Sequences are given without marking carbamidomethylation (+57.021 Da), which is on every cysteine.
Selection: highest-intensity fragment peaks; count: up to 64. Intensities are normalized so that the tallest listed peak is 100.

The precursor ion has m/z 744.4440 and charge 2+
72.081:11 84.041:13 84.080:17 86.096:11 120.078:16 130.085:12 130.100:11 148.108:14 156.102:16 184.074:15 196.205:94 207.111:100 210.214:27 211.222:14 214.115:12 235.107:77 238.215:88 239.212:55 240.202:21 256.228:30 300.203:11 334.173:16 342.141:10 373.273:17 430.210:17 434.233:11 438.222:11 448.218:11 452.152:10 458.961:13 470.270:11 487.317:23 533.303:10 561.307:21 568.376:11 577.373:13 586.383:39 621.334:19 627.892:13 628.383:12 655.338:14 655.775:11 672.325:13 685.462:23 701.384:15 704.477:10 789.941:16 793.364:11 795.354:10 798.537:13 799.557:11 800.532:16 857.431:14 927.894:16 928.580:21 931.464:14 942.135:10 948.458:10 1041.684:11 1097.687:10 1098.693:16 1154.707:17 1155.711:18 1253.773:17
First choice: SFVGGLELVVNLLK
ID confidence: near certain
Close rivals: n/a
Theoretical neutral mass: 1486.8759 Da
Share of listed intensity explained: 40%
Cleavages seen: 10 of 13
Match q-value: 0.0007
Stretches of unproven order: S1-F2, L12-K14
Interpreted peaks:
72.081 11 Imm-V
84.041 13 unknown
84.080 17 Imm-K-NH3
86.096 11 Imm-L/I
120.078 16 Imm-F
130.085 12 y1-NH3
130.100 11 unknown
148.108 14 unknown
156.102 16 unknown
184.074 15 unknown
196.205 94 unknown
207.111 100 a2
210.214 27 unknown
211.222 14 unknown
214.115 12 VGG internal
235.107 77 b2
238.215 88 unknown
239.212 55 unknown
240.202 21 unknown
256.228 30 unknown
300.203 11 unknown
334.173 16 b3
342.141 10 unknown
373.273 17 y3
430.210 17 b5-H2O
434.233 11 unknown
438.222 11 unknown
448.218 11 b5
452.152 10 unknown
458.961 13 unknown
470.270 11 unknown
487.317 23 y4
533.303 10 a6
561.307 21 b6
568.376 11 unknown
577.373 13 unknown
586.383 39 y5
621.334 19 unknown
627.892 13 unknown
628.383 12 unknown
655.338 14 unknown
655.775 11 unknown
672.325 13 b7-H2O
685.462 23 y6
701.384 15 unknown
704.477 10 unknown
789.941 16 unknown
793.364 11 unknown
795.354 10 unknown
798.537 13 y7
799.557 11 unknown
800.532 16 unknown
857.431 14 unknown
927.894 16 unknown
928.580 21 unknown
931.464 14 unknown
942.135 10 unknown
948.458 10 unknown
1041.684 11 unknown
1097.687 10 y10
1098.693 16 unknown
1154.707 17 y11
1155.711 18 y11 13C
1253.773 17 y12

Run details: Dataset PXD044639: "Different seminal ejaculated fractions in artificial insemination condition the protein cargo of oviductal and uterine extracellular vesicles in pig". The sample was sourced from Sus scrofa domesticus. Digest: trypsin. Precursors were fragmented using CID.